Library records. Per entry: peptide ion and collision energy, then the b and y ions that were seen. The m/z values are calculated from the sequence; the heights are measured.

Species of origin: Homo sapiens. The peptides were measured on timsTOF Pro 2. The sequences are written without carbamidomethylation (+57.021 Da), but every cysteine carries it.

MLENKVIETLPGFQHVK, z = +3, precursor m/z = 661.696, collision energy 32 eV
x:918.987, intensity:100, assignment:b16^2
x:800.924, intensity:89, assignment:b14^2
x:715.381, intensity:87, assignment:b6
x:658.367, intensity:80, assignment:y5
x:715.389, intensity:66, assignment:y6
x:586.323, intensity:57, assignment:b10^2
x:1171.639, intensity:54, assignment:b10
x:1155.616, intensity:50, assignment:y10
x:1268.692, intensity:50, assignment:b11
x:578.311, intensity:49, assignment:y10^2
x:828.465, intensity:41, assignment:b7
x:663.360, intensity:27, assignment:b12^2
x:1268.700, intensity:26, assignment:y11
x:414.736, intensity:15, assignment:b7^2

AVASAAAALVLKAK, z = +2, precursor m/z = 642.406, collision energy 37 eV
x:884.593, intensity:100, assignment:y9
x:813.556, intensity:73, assignment:y8
x:742.519, intensity:69, assignment:y7
x:671.481, intensity:60, assignment:y6
x:955.630, intensity:58, assignment:y10
x:1042.662, intensity:42, assignment:y11
x:1113.699, intensity:41, assignment:y12
x:400.219, intensity:38, assignment:b5
x:613.330, intensity:33, assignment:b8
x:459.329, intensity:29, assignment:y4
x:218.150, intensity:23, assignment:y2
x:825.483, intensity:21, assignment:b10
x:726.414, intensity:21, assignment:b9
x:471.256, intensity:20, assignment:b6
x:542.293, intensity:18, assignment:b7
x:346.245, intensity:18, assignment:y3
x:938.567, intensity:16, assignment:b11
x:558.397, intensity:15, assignment:y5
x:242.150, intensity:13, assignment:b3
x:329.182, intensity:11, assignment:b4

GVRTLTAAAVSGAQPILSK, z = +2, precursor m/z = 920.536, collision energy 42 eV
x:347.229, intensity:100, assignment:y3
x:685.424, intensity:86, assignment:y6
x:234.145, intensity:67, assignment:y2
x:940.557, intensity:62, assignment:b10
x:557.366, intensity:49, assignment:y5
x:1283.707, intensity:44, assignment:b14
x:527.330, intensity:43, assignment:b5

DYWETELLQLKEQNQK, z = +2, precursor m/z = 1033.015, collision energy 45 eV
x:594.219, intensity:100, assignment:b4
x:774.410, intensity:85, assignment:y6
x:1015.553, intensity:81, assignment:y8
x:1291.620, intensity:77, assignment:b10
x:646.315, intensity:66, assignment:y5
x:1128.637, intensity:65, assignment:y9
x:1241.721, intensity:63, assignment:y10
x:695.267, intensity:56, assignment:b5
x:1050.478, intensity:49, assignment:b8
x:887.495, intensity:48, assignment:y7
x:517.273, intensity:47, assignment:y4
x:824.310, intensity:47, assignment:b6
x:937.394, intensity:25, assignment:b7

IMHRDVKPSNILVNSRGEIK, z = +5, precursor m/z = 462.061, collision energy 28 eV
x:508.298, intensity:100, assignment:y9^2
x:646.351, intensity:35, assignment:b11^2
x:713.904, intensity:33, assignment:y13^2
x:446.261, intensity:32, assignment:y4
x:451.756, intensity:30, assignment:y8^2
x:440.745, intensity:28, assignment:b7^2
x:621.862, intensity:27, assignment:y11^2
x:752.387, intensity:26, assignment:b6
x:653.319, intensity:24, assignment:b5
x:665.378, intensity:24, assignment:y12^2
x:803.437, intensity:23, assignment:y7
x:1015.589, intensity:22, assignment:y9
x:376.697, intensity:21, assignment:b6^2
x:564.840, intensity:20, assignment:y10^2
x:689.394, intensity:17, assignment:y6
x:880.482, intensity:13, assignment:b7
x:902.505, intensity:13, assignment:y8
x:1242.716, intensity:12, assignment:y11
x:1128.674, intensity:10, assignment:y10
x:827.486, intensity:6, assignment:y15^2
x:602.362, intensity:5, assignment:y5
x:589.809, intensity:3, assignment:b10^2

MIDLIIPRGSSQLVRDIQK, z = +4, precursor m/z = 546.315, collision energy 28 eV
x:360.159, intensity:100, assignment:b3
x:855.505, intensity:100, assignment:y15^2
x:742.421, intensity:95, assignment:y13^2
x:388.255, intensity:91, assignment:y3
x:912.047, intensity:87, assignment:y16^2
x:798.963, intensity:86, assignment:y14^2
x:659.383, intensity:67, assignment:y5
x:586.327, intensity:63, assignment:b5
x:999.595, intensity:40, assignment:y8
x:897.998, intensity:28, assignment:b16^2
x:1086.627, intensity:23, assignment:y9

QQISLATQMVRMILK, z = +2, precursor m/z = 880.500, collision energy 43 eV
x:257.124, intensity:100, assignment:b2
x:660.423, intensity:99, assignment:y5
x:457.241, intensity:92, assignment:b4
x:570.325, intensity:75, assignment:b5
x:1190.675, intensity:74, assignment:y10
x:1119.638, intensity:67, assignment:y9
x:742.409, intensity:65, assignment:b7
x:641.362, intensity:64, assignment:b6
x:370.208, intensity:62, assignment:b3
x:1018.590, intensity:58, assignment:y8
x:504.321, intensity:58, assignment:y4
x:1256.678, intensity:49, assignment:b11
x:1500.802, intensity:39, assignment:b13
x:1001.508, intensity:38, assignment:b9
x:1303.759, intensity:38, assignment:y11
x:1503.875, intensity:38, assignment:y13
x:890.531, intensity:35, assignment:y7
x:1390.791, intensity:27, assignment:y12
x:759.491, intensity:18, assignment:y6
x:373.281, intensity:7, assignment:y3

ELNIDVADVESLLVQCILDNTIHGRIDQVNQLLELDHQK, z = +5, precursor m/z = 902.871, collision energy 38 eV
x:498.280, intensity:100, assignment:y8^2
x:1298.647, intensity:88, assignment:b12
x:585.288, intensity:84, assignment:b5
x:684.356, intensity:81, assignment:b6
x:243.134, intensity:75, assignment:b2
x:870.420, intensity:70, assignment:b8
x:1185.563, intensity:69, assignment:b11
x:357.177, intensity:58, assignment:b3
x:882.468, intensity:56, assignment:y7
x:755.393, intensity:45, assignment:b7
x:969.489, intensity:42, assignment:b9
x:1243.641, intensity:42, assignment:y21^2
x:1098.531, intensity:32, assignment:b10

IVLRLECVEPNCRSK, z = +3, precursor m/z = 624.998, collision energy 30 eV
x:761.372, intensity:100, assignment:y6
x:381.190, intensity:92, assignment:y6^2
x:664.320, intensity:61, assignment:y5
x:830.917, intensity:45, assignment:y13^2
x:724.472, intensity:41, assignment:b6
x:983.571, intensity:40, assignment:b8
x:884.502, intensity:35, assignment:b7
x:213.160, intensity:32, assignment:b2
x:890.415, intensity:28, assignment:y7
x:332.663, intensity:25, assignment:y5^2
x:742.373, intensity:24, assignment:b12^2
x:445.711, intensity:24, assignment:y7^2
x:442.755, intensity:23, assignment:b7^2
x:880.451, intensity:23, assignment:y14^2
x:820.424, intensity:21, assignment:b13^2
x:362.739, intensity:20, assignment:b6^2
x:863.940, intensity:20, assignment:b14^2
x:492.289, intensity:20, assignment:b8^2
x:556.810, intensity:19, assignment:b9^2
x:390.246, intensity:19, assignment:y3
x:1112.613, intensity:18, assignment:b9
x:575.261, intensity:17, assignment:y9^2
x:482.345, intensity:16, assignment:b4
x:550.277, intensity:15, assignment:y4
x:595.429, intensity:15, assignment:b5
x:989.483, intensity:14, assignment:y8
x:774.375, intensity:13, assignment:y12^2
x:1278.557, intensity:11, assignment:y10
x:326.244, intensity:10, assignment:b3
x:696.324, intensity:8, assignment:y11^2
x:639.782, intensity:7, assignment:y10^2
x:1149.514, intensity:7, assignment:y9

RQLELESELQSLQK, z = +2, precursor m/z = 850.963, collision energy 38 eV
x:1098.579, intensity:100, assignment:b9
x:527.294, intensity:89, assignment:b4
x:398.251, intensity:80, assignment:b3
x:769.420, intensity:66, assignment:b6
x:1313.670, intensity:51, assignment:b11
x:985.495, intensity:46, assignment:b8
x:716.430, intensity:24, assignment:y6

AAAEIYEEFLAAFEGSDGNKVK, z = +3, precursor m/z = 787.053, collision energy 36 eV
x:343.161, intensity:100, assignment:b4
x:1008.999, intensity:90, assignment:y18^2
x:933.464, intensity:88, assignment:y9
x:1144.558, intensity:77, assignment:y21^2
x:1073.521, intensity:72, assignment:y19^2
x:748.351, intensity:67, assignment:b7
x:456.245, intensity:66, assignment:b5
x:870.926, intensity:62, assignment:y16^2
x:806.404, intensity:60, assignment:y15^2
x:1109.039, intensity:57, assignment:y20^2
x:576.288, intensity:56, assignment:y11^2
x:540.770, intensity:54, assignment:y10^2
x:611.807, intensity:54, assignment:y12^2
x:1279.620, intensity:52, assignment:b12
x:619.309, intensity:52, assignment:b6
x:741.883, intensity:51, assignment:y14^2
x:952.457, intensity:51, assignment:y17^2
x:668.349, intensity:50, assignment:y13^2
x:402.714, intensity:45, assignment:y8^2
x:1335.690, intensity:44, assignment:y13
x:1222.606, intensity:44, assignment:y12
x:1151.569, intensity:43, assignment:y11
x:214.119, intensity:43, assignment:b3
x:545.341, intensity:39, assignment:y5
x:1080.532, intensity:36, assignment:y10
x:1482.759, intensity:36, assignment:y14
x:747.400, intensity:29, assignment:y7
x:1024.462, intensity:21, assignment:b9
x:1208.583, intensity:21, assignment:b11
x:1137.546, intensity:20, assignment:b10
x:804.421, intensity:18, assignment:y8
x:877.394, intensity:11, assignment:b8

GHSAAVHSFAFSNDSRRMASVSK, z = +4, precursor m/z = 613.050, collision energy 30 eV
x:895.436, intensity:100, assignment:y16^2
x:600.283, intensity:78, assignment:b12^2
x:424.194, intensity:70, assignment:b5
x:778.386, intensity:63, assignment:y14^2
x:330.664, intensity:62, assignment:b7^2
x:511.282, intensity:61, assignment:y9^2
x:742.867, intensity:60, assignment:y13^2
x:747.353, intensity:47, assignment:b8
x:851.920, intensity:35, assignment:y15^2
x:523.262, intensity:34, assignment:b6
x:714.818, intensity:5, assignment:b14^2

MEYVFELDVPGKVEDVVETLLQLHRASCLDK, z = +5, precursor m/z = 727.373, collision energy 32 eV
x:425.216, intensity:100, assignment:y7^2
x:727.401, intensity:83, assignment:y12^2
x:777.925, intensity:79, assignment:y13^2
x:670.859, intensity:72, assignment:y11^2
x:424.154, intensity:68, assignment:b3
x:622.286, intensity:67, assignment:y5
x:1063.549, intensity:61, assignment:y18^2
x:1361.216, intensity:60, assignment:y24^2
x:842.446, intensity:54, assignment:y14^2
x:523.222, intensity:52, assignment:b4
x:999.028, intensity:50, assignment:y17^2
x:891.980, intensity:47, assignment:y15^2
x:925.948, intensity:47, assignment:b16^2
x:799.333, intensity:41, assignment:b6
x:912.417, intensity:40, assignment:b7
x:614.317, intensity:39, assignment:y10^2
x:1027.444, intensity:34, assignment:b8
x:986.484, intensity:28, assignment:y8
x:1126.513, intensity:28, assignment:b9
x:670.291, intensity:27, assignment:b5

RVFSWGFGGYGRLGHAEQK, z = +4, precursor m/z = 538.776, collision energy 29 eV
x:636.826, intensity:100, assignment:y12^2
x:733.378, intensity:64, assignment:b6
x:490.277, intensity:49, assignment:b4
x:738.871, intensity:27, assignment:y14^2
x:710.360, intensity:24, assignment:y13^2
x:608.315, intensity:21, assignment:y11^2
x:676.357, intensity:12, assignment:b5
x:403.245, intensity:11, assignment:b3
x:669.331, intensity:9, assignment:y6
x:404.214, intensity:9, assignment:y3
x:306.659, intensity:8, assignment:y5^2
x:831.910, intensity:7, assignment:y15^2
x:579.804, intensity:7, assignment:y10^2
x:1158.601, intensity:6, assignment:y10
x:338.682, intensity:6, assignment:b5^2
x:475.251, intensity:6, assignment:y4
x:742.383, intensity:5, assignment:b13^2
x:770.894, intensity:5, assignment:b14^2
x:469.238, intensity:5, assignment:b8^2
x:880.446, intensity:5, assignment:b7
x:367.193, intensity:5, assignment:b6^2
x:994.489, intensity:5, assignment:b9
x:874.942, intensity:5, assignment:b16^2
x:275.171, intensity:4, assignment:y2
x:685.841, intensity:4, assignment:b12^2
x:875.426, intensity:4, assignment:y16^2
x:498.273, intensity:4, assignment:y9^2
x:612.310, intensity:4, assignment:y5
x:839.423, intensity:4, assignment:b15^2
x:939.463, intensity:3, assignment:b17^2
x:1003.493, intensity:3, assignment:b18^2
x:995.538, intensity:3, assignment:y9
x:1157.553, intensity:3, assignment:b10
x:497.748, intensity:2, assignment:b9^2
x:937.468, intensity:2, assignment:b8
x:256.177, intensity:2, assignment:b2
x:1215.623, intensity:2, assignment:y11
x:998.495, intensity:2, assignment:y18^2
x:782.416, intensity:2, assignment:y7
x:1662.814, intensity:1, assignment:y15